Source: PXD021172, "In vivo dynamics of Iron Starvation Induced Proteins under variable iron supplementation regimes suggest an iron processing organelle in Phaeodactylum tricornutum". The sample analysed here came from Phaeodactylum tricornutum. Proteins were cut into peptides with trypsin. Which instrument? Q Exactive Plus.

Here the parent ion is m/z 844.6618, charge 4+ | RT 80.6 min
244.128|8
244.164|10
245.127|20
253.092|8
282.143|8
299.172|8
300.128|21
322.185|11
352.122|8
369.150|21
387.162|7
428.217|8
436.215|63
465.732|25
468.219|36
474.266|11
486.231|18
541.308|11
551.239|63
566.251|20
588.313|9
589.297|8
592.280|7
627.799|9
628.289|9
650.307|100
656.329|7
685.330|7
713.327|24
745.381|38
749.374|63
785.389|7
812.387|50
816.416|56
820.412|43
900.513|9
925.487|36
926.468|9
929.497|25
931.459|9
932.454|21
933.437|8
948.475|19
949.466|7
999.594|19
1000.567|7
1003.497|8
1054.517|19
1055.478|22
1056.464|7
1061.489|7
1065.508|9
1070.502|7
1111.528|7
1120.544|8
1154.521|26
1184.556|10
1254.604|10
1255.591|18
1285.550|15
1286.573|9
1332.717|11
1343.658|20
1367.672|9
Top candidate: AIHDEFVIEEALM(+15.99)TTVHAMTATQAVVDSSSR - 55% or AIHDEFVIEEALMTTVHAM(+15.99)TATQAVVDSSSR - 45%
Protein match: Glyceraldehyde-3-phosphate dehydrogenase (GapC1, Q9M7R4)
Residues: 202-232
Observed mass: 3374.618 Da
Labelled peaks (best match): [(245.127, "y2-NH3"), (253.092, "int HD"), (299.172, "int QAV"), (322.185, "b3"), (436.215, "y4"), (465.732, "y9-H2O(2+)"), (551.239, "y5"), (566.251, "b5"), (592.280, "b10(2+)"), (627.799, "b11(2+)"), (650.307, "y6"), (685.330, "a6"), (713.327, "b6"), (749.374, "y7"), (812.387, "b7"), (820.412, "y8"), (925.487, "b8"), (931.459, "y18(2+)"), (948.475, "y9"), (1003.497, "b18-H2O(2+)"), (1054.517, "b9"), (1120.544, "y11"), (1254.604, "b11"), (1367.672, "b12")]